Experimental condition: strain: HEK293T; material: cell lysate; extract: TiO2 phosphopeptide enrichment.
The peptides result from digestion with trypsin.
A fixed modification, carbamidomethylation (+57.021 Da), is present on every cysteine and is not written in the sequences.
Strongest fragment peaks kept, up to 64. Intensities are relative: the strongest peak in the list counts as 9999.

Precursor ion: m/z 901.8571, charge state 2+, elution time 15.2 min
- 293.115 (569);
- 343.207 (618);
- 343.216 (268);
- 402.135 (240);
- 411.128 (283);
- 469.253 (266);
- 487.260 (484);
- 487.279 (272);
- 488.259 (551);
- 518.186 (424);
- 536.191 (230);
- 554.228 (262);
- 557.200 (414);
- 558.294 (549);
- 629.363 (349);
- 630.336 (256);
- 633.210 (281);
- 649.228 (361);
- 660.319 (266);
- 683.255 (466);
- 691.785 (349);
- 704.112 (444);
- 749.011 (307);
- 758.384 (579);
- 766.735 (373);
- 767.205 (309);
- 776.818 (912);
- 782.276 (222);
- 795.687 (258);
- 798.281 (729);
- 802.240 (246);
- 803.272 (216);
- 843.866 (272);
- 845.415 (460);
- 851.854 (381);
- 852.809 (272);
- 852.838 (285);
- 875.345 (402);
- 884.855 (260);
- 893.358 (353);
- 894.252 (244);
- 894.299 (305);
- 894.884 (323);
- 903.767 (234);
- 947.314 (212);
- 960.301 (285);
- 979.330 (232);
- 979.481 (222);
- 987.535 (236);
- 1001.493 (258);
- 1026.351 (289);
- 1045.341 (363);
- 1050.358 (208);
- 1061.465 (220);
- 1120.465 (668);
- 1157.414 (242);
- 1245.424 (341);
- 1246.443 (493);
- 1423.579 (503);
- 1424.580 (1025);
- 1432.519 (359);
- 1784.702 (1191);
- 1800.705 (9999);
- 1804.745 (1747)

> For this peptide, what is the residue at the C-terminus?
Arginine (R).

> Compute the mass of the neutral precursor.
1801.700 Da, from (m/z − 1.00728) × 2.

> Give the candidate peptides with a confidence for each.
#1 SYESSEDCSEAAGSPAR (prob. 99%)

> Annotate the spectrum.
343.207 is y3, 487.260 is y5, 558.294 is y6, 758.384 is y8, 845.415 is y9, 1120.465 is y11, 1423.579 is y14, 776.818 is y15++, 683.255 is b6, 798.281 is b7, 1045.341 is b9, 1245.424 is b11, 469.253 is y5-H2O, 536.191 is b5-H2O, 893.358 is precursor-NH3++

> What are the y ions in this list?
y3, y5, y6, y8, y9, y11, y14 and y15.

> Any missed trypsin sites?
Missed sites: 0.

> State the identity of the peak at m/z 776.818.
The peak at m/z 776.818 is the ion y15++, which here means the last 15 residues (ESSEDCSEAAGSPAR), charge 2+.

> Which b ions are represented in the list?
b6, b7, b9 and b11.